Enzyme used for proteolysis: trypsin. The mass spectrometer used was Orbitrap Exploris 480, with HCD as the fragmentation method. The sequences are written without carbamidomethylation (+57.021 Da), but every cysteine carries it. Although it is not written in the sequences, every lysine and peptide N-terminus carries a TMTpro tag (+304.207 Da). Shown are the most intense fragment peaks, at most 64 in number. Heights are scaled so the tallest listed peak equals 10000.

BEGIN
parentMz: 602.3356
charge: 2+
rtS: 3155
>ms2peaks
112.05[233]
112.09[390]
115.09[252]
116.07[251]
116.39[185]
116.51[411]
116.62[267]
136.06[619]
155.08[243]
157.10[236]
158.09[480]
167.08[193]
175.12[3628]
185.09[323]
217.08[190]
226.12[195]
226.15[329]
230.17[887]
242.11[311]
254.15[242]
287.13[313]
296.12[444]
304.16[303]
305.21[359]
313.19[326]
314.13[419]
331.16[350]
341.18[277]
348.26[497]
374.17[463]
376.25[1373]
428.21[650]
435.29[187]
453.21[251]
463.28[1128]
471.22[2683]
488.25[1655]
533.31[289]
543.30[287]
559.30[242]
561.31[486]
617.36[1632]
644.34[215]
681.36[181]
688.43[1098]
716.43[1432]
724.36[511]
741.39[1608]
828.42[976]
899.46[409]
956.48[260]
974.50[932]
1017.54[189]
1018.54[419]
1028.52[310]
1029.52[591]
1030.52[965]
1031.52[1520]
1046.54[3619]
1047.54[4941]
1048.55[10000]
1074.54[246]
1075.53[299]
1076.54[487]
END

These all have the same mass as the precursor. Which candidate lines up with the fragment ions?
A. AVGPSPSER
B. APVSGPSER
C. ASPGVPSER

Answer: C

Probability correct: 99%
Peak labels: y1 (175.12), y2 (304.16), y4 (488.25), y6 (644.34), y7 (741.39), y8 (828.42), b1 (376.25), b2 (463.28), b4 (617.36), b5 (716.43), y1-17 (158.09), y2-17 (287.13), y3-17 (374.17), y4-17 (471.22), y7-17 (724.36), a1 (348.26), a2 (435.29), a5 (688.43), internal SPG (242.11), internal PGV (254.15), internal PSE-18 (296.12), internal PSE (314.13), internal SPGV (341.18), Imm-R-17 (112.09), whole tag (305.21)